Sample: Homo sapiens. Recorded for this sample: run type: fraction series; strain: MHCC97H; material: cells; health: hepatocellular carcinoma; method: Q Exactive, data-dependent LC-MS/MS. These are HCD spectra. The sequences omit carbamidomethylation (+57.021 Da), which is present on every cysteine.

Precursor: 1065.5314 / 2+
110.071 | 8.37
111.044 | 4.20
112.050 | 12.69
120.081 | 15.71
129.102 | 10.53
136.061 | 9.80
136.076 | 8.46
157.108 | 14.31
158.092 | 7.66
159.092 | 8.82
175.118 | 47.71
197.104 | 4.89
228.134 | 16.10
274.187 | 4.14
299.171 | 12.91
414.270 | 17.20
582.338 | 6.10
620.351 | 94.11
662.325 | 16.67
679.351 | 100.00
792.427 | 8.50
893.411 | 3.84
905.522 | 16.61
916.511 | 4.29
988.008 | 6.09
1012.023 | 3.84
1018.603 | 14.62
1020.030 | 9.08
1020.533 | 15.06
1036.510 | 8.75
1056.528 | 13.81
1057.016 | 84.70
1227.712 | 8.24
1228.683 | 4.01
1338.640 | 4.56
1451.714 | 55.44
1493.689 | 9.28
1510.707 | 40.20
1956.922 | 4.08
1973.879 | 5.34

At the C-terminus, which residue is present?
Arginine, written R.

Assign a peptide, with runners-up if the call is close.
RGPGPVDLLLCCGDFQAVR (0.99)

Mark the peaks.
y1 (175.118), y2 (274.187), y5 (620.351), y12 (1451.714), b7 (679.351), b8 (792.427), b9 (905.522), b10 (1018.603), b14 (1510.707), b16 2+ (893.411), y1-H2O (157.108), y1-NH3 (158.092), y18-NH3 (1956.922), b2-NH3 (197.104), b7-NH3 (662.325), b14-NH3 (1493.689), prec-H2O 2+ (1056.528), prec-NH3 2+ (1057.016), int. QAV (299.171), imm. F (120.081)

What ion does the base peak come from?
m/z 679.351, ion b7, the first 7 residues (RGPGPVD), charge 1+.